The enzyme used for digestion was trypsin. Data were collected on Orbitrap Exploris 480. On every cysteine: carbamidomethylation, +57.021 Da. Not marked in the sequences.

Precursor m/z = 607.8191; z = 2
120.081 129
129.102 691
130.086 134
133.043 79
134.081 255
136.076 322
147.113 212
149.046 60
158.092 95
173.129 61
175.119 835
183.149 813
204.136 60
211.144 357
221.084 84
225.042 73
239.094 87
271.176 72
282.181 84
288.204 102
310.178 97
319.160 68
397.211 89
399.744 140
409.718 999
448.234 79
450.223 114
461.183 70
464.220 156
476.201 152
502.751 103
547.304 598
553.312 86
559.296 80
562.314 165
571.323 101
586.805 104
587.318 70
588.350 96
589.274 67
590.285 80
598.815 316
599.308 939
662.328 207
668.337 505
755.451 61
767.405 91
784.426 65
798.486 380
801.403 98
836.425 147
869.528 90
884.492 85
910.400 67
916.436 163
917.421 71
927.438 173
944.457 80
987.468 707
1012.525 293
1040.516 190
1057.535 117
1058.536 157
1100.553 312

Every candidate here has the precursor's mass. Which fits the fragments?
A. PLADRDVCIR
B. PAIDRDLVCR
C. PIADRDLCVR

Candidate A, PLADRDVCIR. Matched b and y ions per candidate: 17 for A, 10 for B and 12 for C.

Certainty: confident
Fragment matches:
mz,ion
133.04,C(cam) immonium
158.09,y1-NH3
175.12,y1
183.15,a2
211.14,b2
271.18,y2-NH3
282.18,b3
288.20,y2
397.21,b4
409.72,y6 2+
448.23,y3
464.22,b8 2+
502.75,y8 2+
547.30,y4
553.31,b5
559.30,y9 2+
598.82,precursor-H2O 2+
599.31,precursor-NH3 2+
662.33,y5
668.34,b6
767.41,b7
801.40,y6-NH3
910.40,b8-NH3
916.44,y7-NH3
927.44,b8
987.47,y8-NH3
1012.53,a9
1040.52,b9
1100.55,y9-NH3